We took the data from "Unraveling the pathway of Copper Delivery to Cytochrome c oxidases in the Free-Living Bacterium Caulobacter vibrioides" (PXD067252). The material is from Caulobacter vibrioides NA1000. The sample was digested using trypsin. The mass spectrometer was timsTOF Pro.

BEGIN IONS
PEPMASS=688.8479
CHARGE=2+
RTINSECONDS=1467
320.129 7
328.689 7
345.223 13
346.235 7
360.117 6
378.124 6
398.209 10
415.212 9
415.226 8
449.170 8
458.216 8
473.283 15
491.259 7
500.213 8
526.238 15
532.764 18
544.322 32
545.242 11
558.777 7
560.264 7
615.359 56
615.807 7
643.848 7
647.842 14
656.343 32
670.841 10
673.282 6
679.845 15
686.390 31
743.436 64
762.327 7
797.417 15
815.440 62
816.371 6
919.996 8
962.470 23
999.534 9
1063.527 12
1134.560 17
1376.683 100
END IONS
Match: ELATM[+15.9949]EAAAQAVR 0.99
Mods: oxidation on M5; Chemical formula: C56H97N17O21S; Calculated mass: 1375.6766 Da; Error: +3.4 ppm; Bonds covered: 9 of 12; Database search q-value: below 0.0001; Taxon: Caulobacter vibrioides; Observed mass: 1375.681 Da; Stretches of unproven order: E1-L2, A11-R13
Fragment annotation: 320.129 ATM[+15.9949] internal | 345.223 y3+ | 415.212 b4+ | 449.170 ATM[+15.9949]E internal | 473.283 y4+ | 544.322 y5+ | 558.777 y11-H2O++ | 615.359 y6+ | 615.807 y12-NH3++ | 673.282 b6-H2O+ | 679.845 precursor-H2O++ | 686.390 y7+ | 762.327 b7+ | 797.417 y8-H2O+ | 815.440 y8+ | 962.470 y9+ | 1063.527 y10+ | 1134.560 y11+ | 1376.683 precursor+